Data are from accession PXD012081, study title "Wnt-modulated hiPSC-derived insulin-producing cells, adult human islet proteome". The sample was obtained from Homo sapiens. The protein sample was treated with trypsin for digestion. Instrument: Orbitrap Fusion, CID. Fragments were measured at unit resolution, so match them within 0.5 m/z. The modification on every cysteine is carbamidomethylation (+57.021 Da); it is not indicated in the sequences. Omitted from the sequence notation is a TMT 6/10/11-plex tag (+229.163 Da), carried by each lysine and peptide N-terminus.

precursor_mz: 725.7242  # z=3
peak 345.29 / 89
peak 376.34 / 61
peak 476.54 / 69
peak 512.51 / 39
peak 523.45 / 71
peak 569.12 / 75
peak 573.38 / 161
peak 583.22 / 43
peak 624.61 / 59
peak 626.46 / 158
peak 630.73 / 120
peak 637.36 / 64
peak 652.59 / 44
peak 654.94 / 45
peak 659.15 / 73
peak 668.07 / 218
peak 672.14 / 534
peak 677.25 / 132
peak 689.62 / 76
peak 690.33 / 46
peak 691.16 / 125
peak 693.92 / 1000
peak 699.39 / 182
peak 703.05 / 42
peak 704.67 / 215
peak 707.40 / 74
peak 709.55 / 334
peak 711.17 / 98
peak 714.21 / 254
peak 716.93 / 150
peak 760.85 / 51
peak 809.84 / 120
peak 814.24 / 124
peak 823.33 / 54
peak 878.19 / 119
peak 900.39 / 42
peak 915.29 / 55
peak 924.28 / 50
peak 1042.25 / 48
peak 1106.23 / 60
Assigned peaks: 376.34: y1, 523.45: y2, 637.36: y3, 823.33: y5, 345.29: b1, 714.21: b4, 512.51: b7^2+, 626.46: b9^2+, 677.25: b10^2+, 900.39: b14^2+, 707.40: y4-17, 672.14: y10-18^2+, 668.07: b10-18^2+, 573.38: a3
Interpretation: N(+0.98)QQITHANNTVSNFK (confidence 0.60) / NQQITHAN(+0.98)NTVSNFK (confidence 0.15) / NQQITHANN(+0.98)TVSNFK (confidence 0.15)
The doubt is over which residue is modified.
Species: Homo sapiens